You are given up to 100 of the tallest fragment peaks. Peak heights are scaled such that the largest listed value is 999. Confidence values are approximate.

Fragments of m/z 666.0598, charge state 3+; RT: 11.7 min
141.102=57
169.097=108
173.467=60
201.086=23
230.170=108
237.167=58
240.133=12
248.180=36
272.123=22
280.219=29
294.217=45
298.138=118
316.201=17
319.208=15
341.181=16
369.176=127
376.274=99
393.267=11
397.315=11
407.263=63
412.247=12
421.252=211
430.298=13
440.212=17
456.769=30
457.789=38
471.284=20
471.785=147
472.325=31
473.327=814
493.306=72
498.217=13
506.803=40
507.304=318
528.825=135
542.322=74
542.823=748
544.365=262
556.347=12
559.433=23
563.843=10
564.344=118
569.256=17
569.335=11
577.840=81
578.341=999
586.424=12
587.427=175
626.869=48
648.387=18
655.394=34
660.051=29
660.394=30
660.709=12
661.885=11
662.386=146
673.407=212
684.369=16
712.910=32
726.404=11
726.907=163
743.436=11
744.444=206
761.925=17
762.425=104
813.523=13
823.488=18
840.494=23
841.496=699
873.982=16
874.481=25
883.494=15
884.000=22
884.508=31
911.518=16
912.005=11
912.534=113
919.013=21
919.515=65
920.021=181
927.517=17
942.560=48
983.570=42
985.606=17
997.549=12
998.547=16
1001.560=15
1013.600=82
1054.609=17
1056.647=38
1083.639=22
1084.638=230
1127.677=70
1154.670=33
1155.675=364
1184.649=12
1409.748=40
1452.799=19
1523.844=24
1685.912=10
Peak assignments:
376.274 y1+
473.327 y2+
237.167 y2++
544.365 y3+
673.407 y4+
744.444 y5+
841.496 y6+
421.252 y6++
912.534 y7+
456.769 y7++
983.570 y8+
1054.609 y9+
1409.748 y12+
587.427 b1+
294.217 b1++
813.523 b3+
407.263 b3++
942.560 b4+
471.785 b4++
1013.600 b5+
507.304 b5++
1084.638 b6+
542.823 b6++
1155.675 b7+
578.341 b7++
626.869 b8++
662.386 b9++
1452.799 b10+
726.907 b10++
1523.844 b11+
762.425 b11++
655.394 y4-H2O+
823.488 y6-H2O+
412.247 y6-H2O++
569.335 b7-H2O++
559.433 a1+
985.606 a5+
1056.647 a6+
1127.677 a7+
660.051 p-H2O+++
141.102 int. AP-CO
169.097 int. AP
201.086 int. EA
240.133 int. AAP
272.123 int. EAA
298.138 int. PAE
369.176 int. APAE
498.217 int. PEEAA
569.256 int. PEEAAA
230.170 tag ion
Top candidate: (+229.16)-K(+229.16)PEEAAAPAEAPK(+229.16)
ID confidence: 99%
Mods: a TMT 6/10/11-plex tag on the N-terminus, a TMT 6/10/11-plex tag on K1 and a TMT 6/10/11-plex tag on K13 | Elemental formula: C81[13C]12H153N18[15N]3O26 | Monoisotopic mass: 1995.1609 Da | Error: -1.7 ppm | Matched intensity: 82% | Backbone bonds with an ion: 11 of 12 | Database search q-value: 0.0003 | From protein: Nucleoporin NUP152 (NUP152, G0SDP9) | Organism: Chaetomium thermophilum

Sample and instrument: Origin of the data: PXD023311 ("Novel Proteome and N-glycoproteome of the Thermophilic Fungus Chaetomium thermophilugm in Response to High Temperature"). Species of origin: Thermochaetoides thermophila. Experimental condition: strain: CGMCC 3.17990; material: mycelium; medium: CCM medium; time: 3 days growth; temperature: 30, 50 and 55 °C mixed in one TMT set; fraction: 11. The peptides result from digestion with trypsin. Recorded with HCD fragmentation (instrument: Q Exactive Plus).